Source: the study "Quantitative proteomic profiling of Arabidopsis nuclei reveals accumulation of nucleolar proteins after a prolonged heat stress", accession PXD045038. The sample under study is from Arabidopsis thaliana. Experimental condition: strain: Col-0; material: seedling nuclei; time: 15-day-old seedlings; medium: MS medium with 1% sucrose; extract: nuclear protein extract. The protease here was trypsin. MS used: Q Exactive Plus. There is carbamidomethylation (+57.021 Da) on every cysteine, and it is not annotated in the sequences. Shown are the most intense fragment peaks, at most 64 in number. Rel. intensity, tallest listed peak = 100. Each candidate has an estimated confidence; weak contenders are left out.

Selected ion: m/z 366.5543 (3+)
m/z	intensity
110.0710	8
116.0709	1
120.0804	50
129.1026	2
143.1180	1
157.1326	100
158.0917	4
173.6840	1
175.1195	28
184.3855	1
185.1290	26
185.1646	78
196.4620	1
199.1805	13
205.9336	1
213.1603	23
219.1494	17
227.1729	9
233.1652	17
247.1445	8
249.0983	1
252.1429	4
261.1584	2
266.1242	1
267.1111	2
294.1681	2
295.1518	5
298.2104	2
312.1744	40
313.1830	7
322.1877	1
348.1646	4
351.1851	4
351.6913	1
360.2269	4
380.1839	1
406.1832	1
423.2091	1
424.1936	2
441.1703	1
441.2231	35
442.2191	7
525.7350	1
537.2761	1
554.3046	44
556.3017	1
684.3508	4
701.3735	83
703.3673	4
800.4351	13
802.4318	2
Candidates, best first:
#1 ALLVFIEHR (prob. 99%)
PTMs: none | Formula: C52H84N14O12 | Calculated mass: 1096.6393 Da | Share of listed intensity explained: 90% | Bond coverage: 7 of 8 | Measured neutral mass: 1096.641 Da | Order not shown by the fragments: A1-L2
What each peak is:
ion	m/z
imm. H	110.0710
imm. F	120.0804
a2	157.1326
y1-NH3	158.0917
y1	175.1195
b2	185.1290
int LV-CO	185.1646
int LV	213.1603
int VF-CO	219.1494
int FI-CO	233.1652
int VF	247.1445
int EH-H2O	249.0983
int FI	261.1584
int EH	267.1111
y2-H2O	294.1681
y2-NH3	295.1518
b3	298.2104
y2	312.1744
y5++	351.1851
int LVF	360.2269
y3-H2O	423.2091
y3-NH3	424.1936
y3	441.2231
y4-NH3	537.2761
y4	554.3046
y5-NH3	684.3508
y5	701.3735
y6	800.4351